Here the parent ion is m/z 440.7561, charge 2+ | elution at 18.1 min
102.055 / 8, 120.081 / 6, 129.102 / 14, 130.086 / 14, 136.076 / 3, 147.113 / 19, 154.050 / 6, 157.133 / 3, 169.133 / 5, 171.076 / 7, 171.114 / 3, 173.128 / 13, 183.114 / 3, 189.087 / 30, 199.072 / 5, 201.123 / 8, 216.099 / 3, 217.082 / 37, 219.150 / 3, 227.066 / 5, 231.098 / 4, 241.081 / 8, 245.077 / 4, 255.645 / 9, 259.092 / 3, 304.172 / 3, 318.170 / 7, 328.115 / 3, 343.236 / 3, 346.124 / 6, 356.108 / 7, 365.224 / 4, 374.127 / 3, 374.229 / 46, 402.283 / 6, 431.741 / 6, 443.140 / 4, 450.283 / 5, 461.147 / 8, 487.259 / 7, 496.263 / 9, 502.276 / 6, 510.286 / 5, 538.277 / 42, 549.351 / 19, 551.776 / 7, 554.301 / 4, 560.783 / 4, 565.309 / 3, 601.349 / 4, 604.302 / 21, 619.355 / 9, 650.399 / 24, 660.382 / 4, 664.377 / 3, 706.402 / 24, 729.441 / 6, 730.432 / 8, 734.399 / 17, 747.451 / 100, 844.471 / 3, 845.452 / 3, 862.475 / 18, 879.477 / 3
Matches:
1. SRFFPVK [likely, 65%]
Observed mass: 879.498 Da
Fragment annotation:
120.081 Imm-F
129.102 y1-H2O
130.086 y1-NH3
147.113 y1
318.170 b5(2+)
343.236 y3
510.286 a4
538.277 b4
706.402 a6
734.399 b6
Likely co-fragmented peptide: LSEEDPTFRVK, charge 3, m/z 440.90; its peaks: b2 201.123, y3 402.283, y4 549.351, y5 650.399, y6 747.451, y7 862.475

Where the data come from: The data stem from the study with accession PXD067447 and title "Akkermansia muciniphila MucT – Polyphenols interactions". The sample was obtained from Akkermansia muciniphila ATCC BAA-835. Recorded for this sample: strain: MucT (ATCC BAA-835); material: cells; medium: basal medium; treatment: vehicle control; time: 12 h. Digest: trypsin. Recorded with HCD fragmentation (instrument: Orbitrap Exploris 480).